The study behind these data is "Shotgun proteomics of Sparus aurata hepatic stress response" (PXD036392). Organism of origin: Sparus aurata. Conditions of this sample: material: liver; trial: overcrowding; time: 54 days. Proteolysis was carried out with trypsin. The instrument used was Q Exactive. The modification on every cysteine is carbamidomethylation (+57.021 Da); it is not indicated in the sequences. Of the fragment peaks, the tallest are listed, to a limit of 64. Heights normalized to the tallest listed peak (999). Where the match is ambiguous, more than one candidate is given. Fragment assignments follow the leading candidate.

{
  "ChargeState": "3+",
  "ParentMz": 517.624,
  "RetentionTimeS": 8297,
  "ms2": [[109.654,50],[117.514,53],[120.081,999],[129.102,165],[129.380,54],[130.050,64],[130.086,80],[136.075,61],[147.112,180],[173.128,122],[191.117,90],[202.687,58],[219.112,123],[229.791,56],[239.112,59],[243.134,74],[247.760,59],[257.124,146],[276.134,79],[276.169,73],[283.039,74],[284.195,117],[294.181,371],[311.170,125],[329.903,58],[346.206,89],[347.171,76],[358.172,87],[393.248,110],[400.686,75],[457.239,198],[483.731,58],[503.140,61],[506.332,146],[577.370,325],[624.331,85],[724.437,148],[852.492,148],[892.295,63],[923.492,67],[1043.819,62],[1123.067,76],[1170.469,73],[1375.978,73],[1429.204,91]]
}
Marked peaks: 147.112 (y1 +K) | 294.181 (y2 +F) | 393.248 (y3 +V) | 506.332 (y4 +L) | 577.370 (y5 +A) | 724.437 (y6 +F) | 852.492 (y8 +GA) | 457.239 (b4) | 129.102 (y1-H2O) | 130.086 (y1-NH3) | 276.169 (y2-H2O) | 311.170 (b3-H2O) | 173.128 (a2) | 191.117 (internal AF-CO) | 219.112 (internal AF) | 243.134 (internal LE) | 257.124 (internal QQ) | 276.134 (internal GAF) | 284.195 (internal ALV) | 347.171 (internal GAFA) | 358.172 (internal TQQ) | 120.081 (imm. F)
Putative peptide: VTQQLEGAFALVFK - secure
Theoretical neutral mass: 1549.8504 Da
Bonds covered: 8 of 13
Neutral mass: 1549.850 Da